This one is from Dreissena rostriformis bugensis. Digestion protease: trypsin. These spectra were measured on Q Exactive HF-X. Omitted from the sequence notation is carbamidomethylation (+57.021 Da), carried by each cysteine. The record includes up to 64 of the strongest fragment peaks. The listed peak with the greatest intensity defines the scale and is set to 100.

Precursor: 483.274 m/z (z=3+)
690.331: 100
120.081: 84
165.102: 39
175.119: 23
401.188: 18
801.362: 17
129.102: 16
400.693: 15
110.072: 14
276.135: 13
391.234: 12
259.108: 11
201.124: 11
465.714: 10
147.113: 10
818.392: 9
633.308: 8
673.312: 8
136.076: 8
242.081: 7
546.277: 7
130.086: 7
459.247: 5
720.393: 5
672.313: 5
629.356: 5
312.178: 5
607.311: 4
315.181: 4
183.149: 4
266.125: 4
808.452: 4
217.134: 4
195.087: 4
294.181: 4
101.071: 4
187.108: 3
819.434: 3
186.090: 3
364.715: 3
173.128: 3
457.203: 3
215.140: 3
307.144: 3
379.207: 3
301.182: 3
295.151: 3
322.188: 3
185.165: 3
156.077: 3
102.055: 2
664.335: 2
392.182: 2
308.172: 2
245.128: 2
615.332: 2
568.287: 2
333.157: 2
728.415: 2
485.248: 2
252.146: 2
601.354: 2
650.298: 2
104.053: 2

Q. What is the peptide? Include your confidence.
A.
1. IGHALHVLSEPFK, probability 99%

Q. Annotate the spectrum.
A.
102.055 E immonium
110.072 H immonium
120.081 F immonium
129.102 y1-H2O+
130.086 y1-NH3+
147.113 y1+
266.125 int. GHA
294.181 y2+
295.151 y5-H2O++
308.172 b3+
315.181 b6++
322.188 int. HAL
364.715 b7++
379.207 b4+
391.234 y3+
459.247 int. HALH
601.354 a6+
607.311 y5+
629.356 b6+
720.393 y6+
728.415 b7+

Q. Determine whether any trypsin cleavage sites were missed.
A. No site was missed.

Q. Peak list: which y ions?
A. y1, y2, y3, y5 and y6.

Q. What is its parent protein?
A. Phytanoyl-CoA dioxygenase domain-containing protein 1 (DPMN_154753, A0A9D4JA87, Dreissena polymorpha), residues 97 to 109.